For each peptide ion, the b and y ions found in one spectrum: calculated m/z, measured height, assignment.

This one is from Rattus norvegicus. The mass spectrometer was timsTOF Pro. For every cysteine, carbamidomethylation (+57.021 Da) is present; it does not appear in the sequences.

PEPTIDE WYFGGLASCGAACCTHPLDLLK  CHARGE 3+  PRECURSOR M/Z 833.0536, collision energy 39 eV
(808.3731 1000) (y14^2)
(724.3453 934) (b6)
(1074.5054 757) (y20^2)
(350.1499 743) (b2)
(698.4447 713) (y6)
(851.8891 699) (y15^2)
(795.3824 632) (b7)
(972.4604 596) (y18^2)
(1156.0370 544) (y21^2)
(1000.9712 529) (y19^2)
(601.3920 515) (y5)
(936.5513 500) (y8)
(699.8470 493) (y12^2)
(488.3079 471) (y4)
(943.9497 463) (y17^2)
(1256.6125 456) (y10)
(1327.6497 448) (y11)
(1176.0239 441) (b21^2)
(260.1969 404) (y2)
(373.2809 390) (y3)
(1096.5819 368) (y9)
(1702.7710 360) (y15)
(728.3578 346) (y13^2)
(887.4077 338) (y16^2)
(1398.6868 331) (y12)
(554.2398 316) (b4)
(497.2183 309) (b3)
(1170.5037 243) (b11)
(611.2612 213) (b5)
(835.5036 132) (y7)

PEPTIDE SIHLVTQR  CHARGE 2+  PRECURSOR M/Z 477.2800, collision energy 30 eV
(503.2936 1000) (y4)
(616.3777 802) (y5)
(338.1823 417) (b3)
(404.2252 328) (y3)
(866.5207 213) (y7)
(303.1775 195) (y2)
(753.4366 179) (y6)
(779.4410 176) (b7)
(550.3348 146) (b5)
(451.2664 134) (b4)

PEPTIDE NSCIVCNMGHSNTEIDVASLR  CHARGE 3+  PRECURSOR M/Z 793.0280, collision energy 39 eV
(446.2722 1000) (y4)
(574.2654 953) (b5)
(902.4092 691) (y16^2)
(951.9435 691) (y17^2)
(822.3939 665) (y15^2)
(475.1969 624) (b4)
(660.3675 624) (y6)
(773.4516 557) (y7)
(362.1129 537) (b3)
(765.3725 537) (y14^2)
(1008.4855 523) (y18^2)
(671.3415 443) (y12^2)
(1088.5009 443) (y19^2)
(848.3389 416) (b7)
(375.2350 396) (y3)
(1398.6971 342) (y13)
(699.8522 315) (y13^2)
(1117.5848 309) (y10)
(1204.6168 302) (y11)
(545.3406 269) (y5)
(902.4942 242) (y8)
(1341.6757 201) (y12)
(1132.0168 121) (y20^2)
(734.2960 67) (b6)
(1003.5419 60) (y9)

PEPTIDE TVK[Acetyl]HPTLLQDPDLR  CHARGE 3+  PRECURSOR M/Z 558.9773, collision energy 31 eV
(500.2827 1000) (y4)
(932.5564 778) (b8)
(743.3682 739) (y6)
(615.3097 608) (y5)
(584.3220 597) (y10^2)
(288.2030 557) (y2)
(737.9042 534) (y12^2)
(403.2299 528) (y3)
(371.2289 489) (b3)
(372.1878 472) (y6^2)
(1175.6418 438) (b10)
(856.4523 386) (y7)
(706.3882 381) (b6)
(466.7818 369) (b8^2)
(410.2398 352) (b7^2)
(1167.6368 307) (y10)
(508.2878 301) (b4)
(652.8515 222) (y11^2)
(1070.5841 222) (y9)
(969.5364 210) (y8)
(819.4723 199) (b7)
(588.3246 193) (b10^2)
(353.6978 188) (b6^2)
(605.3406 62) (b5)

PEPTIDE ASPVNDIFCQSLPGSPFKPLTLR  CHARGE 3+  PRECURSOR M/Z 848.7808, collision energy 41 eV
(850.9612 1000) (y15^2)
(663.4006 711) (y12^2)
(606.8586 645) (y11^2)
(924.4955 638) (y16^2)
(486.3055 530) (y8^2)
(770.9459 503) (y14^2)
(971.6036 483) (y8)
(469.2405 450) (b5)
(1095.5724 436) (y19^2)
(706.9166 429) (y13^2)
(981.0375 409) (y17^2)
(844.4199 403) (b8)
(584.2675 396) (b6)
(1212.7100 342) (y11)
(697.3515 309) (b7)
(599.3875 275) (y5)
(727.4825 269) (y6)
(1038.5510 255) (y18^2)
(1115.6571 168) (y10)

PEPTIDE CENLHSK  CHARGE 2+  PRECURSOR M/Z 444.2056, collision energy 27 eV
(598.3307 1000) (y5)
(404.1234 991) (b3)
(484.2878 796) (y4)
(371.2037 741) (y3)
(234.1448 611) (y2)
(654.2664 583) (b5)
(727.3734 556) (y6)
(517.2075 509) (b4)
(290.0805 472) (b2)

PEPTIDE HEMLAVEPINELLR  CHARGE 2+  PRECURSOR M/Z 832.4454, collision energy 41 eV
(644.3726 1000) (y5)
(983.5520 939) (y8)
(810.3815 909) (b7)
(582.2704 894) (b5)
(681.3389 818) (b6)
(511.2333 773) (b4)
(1153.6576 636) (y10)
(1082.6205 515) (y9)
(1266.7416 409) (y11)